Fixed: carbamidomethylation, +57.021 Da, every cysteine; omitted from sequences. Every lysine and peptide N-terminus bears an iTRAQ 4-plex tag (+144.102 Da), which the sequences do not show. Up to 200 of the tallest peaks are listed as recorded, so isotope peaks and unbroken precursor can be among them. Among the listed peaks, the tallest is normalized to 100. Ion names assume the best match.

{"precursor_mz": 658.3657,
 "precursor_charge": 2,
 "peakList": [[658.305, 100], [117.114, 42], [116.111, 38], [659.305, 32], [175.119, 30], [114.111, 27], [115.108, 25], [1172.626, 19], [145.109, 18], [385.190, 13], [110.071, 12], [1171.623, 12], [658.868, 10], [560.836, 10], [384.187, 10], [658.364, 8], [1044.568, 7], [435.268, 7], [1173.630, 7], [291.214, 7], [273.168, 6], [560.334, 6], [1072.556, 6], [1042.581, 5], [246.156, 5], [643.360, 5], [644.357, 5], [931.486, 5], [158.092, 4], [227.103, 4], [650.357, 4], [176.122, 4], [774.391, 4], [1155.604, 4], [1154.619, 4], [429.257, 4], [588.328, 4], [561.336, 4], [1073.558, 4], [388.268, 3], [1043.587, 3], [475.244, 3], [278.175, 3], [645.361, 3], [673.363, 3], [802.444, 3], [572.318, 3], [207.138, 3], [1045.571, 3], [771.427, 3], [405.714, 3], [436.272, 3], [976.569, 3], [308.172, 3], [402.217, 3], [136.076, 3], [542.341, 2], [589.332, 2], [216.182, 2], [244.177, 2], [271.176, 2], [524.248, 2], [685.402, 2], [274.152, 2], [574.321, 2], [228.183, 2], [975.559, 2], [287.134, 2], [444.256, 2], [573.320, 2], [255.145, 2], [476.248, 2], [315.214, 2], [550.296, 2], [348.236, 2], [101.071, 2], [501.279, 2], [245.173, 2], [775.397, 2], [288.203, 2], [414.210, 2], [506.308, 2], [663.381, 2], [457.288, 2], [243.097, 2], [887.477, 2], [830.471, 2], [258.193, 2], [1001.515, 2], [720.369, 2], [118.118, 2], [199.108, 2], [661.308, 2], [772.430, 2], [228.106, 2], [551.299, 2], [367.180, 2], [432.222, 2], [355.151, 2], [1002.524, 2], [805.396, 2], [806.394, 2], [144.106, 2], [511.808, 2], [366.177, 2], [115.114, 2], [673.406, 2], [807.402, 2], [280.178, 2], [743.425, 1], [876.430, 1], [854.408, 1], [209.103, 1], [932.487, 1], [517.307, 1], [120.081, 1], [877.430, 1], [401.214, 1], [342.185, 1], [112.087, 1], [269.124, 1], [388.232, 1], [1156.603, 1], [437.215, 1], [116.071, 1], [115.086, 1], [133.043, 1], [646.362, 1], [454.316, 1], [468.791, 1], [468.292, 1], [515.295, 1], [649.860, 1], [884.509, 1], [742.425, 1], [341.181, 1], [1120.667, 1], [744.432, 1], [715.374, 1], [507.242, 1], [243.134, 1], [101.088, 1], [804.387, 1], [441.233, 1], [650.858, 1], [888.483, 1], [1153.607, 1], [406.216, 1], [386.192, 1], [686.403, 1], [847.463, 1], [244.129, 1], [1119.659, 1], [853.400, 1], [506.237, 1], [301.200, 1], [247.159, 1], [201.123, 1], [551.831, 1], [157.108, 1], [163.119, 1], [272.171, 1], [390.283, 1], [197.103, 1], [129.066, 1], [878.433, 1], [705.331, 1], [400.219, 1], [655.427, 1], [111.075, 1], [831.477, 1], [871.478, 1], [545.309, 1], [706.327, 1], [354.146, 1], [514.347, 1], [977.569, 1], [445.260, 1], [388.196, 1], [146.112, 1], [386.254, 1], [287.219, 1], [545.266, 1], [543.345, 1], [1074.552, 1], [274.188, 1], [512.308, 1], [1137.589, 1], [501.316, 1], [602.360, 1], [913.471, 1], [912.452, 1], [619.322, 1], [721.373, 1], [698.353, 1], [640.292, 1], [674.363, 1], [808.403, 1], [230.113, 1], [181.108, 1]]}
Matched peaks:
175.119,y_1 +R
272.171,y_2 +P
501.279,y_4 +TQ
661.308,y_5 +C
774.391,y_6 +I
887.477,y_7 +I
1001.515,y_8 +N
1072.556,y_9 +A
244.177,b_1 +V
315.214,b_2 +A
429.257,b_3 +N
542.341,b_4 +I
655.427,b_5 +I
1044.568,b_8 +CTQ
157.108,y_1-H2O
158.092,y_1-NH3
255.145,y_2-NH3
216.182,a_1
287.219,a_2
514.347,a_4
649.860,parent-NH3++
658.364,parent++
101.071,Imm-Q
112.087,Imm-R-NH3
133.043,Imm-C(cam)
145.109,tag ion
114.111,reporter
115.108,reporter
115.114,reporter
116.111,reporter
117.114,reporter
118.118,reporter iso1
146.112,tag ion iso1
176.122,y_1 iso1
543.345,b_4 iso1
658.868,parent++ iso1
775.397,y_6 iso1
888.483,y_7 iso1
1002.524,y_8 iso1
1045.571,b_8 iso1
1073.558,y_9 iso1
1074.552,y_9 iso2
Match: VANIICTQPR (0.98)
Modifications: only the fixed ones | Calculated mass: 1314.7200 Da | Explained intensity: 36% | Bonds covered: 8 of 9 | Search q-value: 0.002 | Protein: Putative ATP-dependent RNA helicase DHX57 (Dhx57, Q6P5D3) | Location: 594-603 | Taxon: Mus musculus | Stretches of unproven order: T7-Q8
Probable second peptide in the scan: EGTLQHAFLR (2+, m/z 658.37): y_2 288.203, b_3 432.222, y_3 435.268, y_4 506.308, b_5 673.363, y_6 771.427, y_7 884.509, y_9 1042.581

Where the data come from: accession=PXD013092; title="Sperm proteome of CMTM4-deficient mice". Source organism: Mus musculus. Recorded for this sample: material: sperm; itraq mix: Cmtm4 knockout and wild type. Digestion protease: trypsin. MS instrument: Q Exactive.